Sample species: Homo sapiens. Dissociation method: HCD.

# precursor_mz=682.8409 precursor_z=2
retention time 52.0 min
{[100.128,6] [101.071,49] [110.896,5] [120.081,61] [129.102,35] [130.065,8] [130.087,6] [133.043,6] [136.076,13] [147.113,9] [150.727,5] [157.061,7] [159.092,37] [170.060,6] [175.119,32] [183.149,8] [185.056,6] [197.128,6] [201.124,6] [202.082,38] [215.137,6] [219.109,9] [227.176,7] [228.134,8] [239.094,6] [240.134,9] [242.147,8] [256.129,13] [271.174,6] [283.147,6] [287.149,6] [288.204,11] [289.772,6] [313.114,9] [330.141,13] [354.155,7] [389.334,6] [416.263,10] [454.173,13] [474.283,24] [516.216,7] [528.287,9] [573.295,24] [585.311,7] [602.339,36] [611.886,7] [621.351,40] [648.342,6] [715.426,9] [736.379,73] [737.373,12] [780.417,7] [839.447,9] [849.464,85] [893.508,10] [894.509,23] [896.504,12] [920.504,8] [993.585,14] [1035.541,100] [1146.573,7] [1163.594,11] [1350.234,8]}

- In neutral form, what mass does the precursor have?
  1363.667 Da [(m/z − 1.00728) × 2].

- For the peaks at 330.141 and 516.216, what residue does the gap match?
  The spacing comes out at 186.075. That corresponds to tryptophan (W), residue mass 186.079.

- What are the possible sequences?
  - SNQWLDFWLR | firm, 99%

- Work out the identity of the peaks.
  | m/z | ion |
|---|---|
| 101.071 | imm Q |
| 120.081 | imm F |
| 159.092 | imm W |
| 175.119 | y1 |
| 185.056 | b2-NH3 |
| 202.082 | b2 |
| 271.174 | y2-NH3 |
| 288.204 | y2 |
| 313.114 | b3-NH3 |
| 330.141 | b3 |
| 474.283 | y3 |
| 516.216 | b4 |
| 573.295 | y8-H2O^2 |
| 621.351 | y4 |
| 736.379 | y5 |
| 849.464 | y6 |
| 1035.541 | y7 |
| 1146.573 | y8-NH3 |
| 1163.594 | y8 |

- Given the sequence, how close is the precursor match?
  The calculated m/z comes out at 682.8409, for an error of -0.1 ppm.

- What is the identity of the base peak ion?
  You are looking at y7 at m/z 1035.541, which corresponds to the last 7 residues (WLDFWLR), charge 1+.

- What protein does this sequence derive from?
  DNA polymerase subunit gamma-2 (POLG2, Q9UHN1), residues 248 to 257.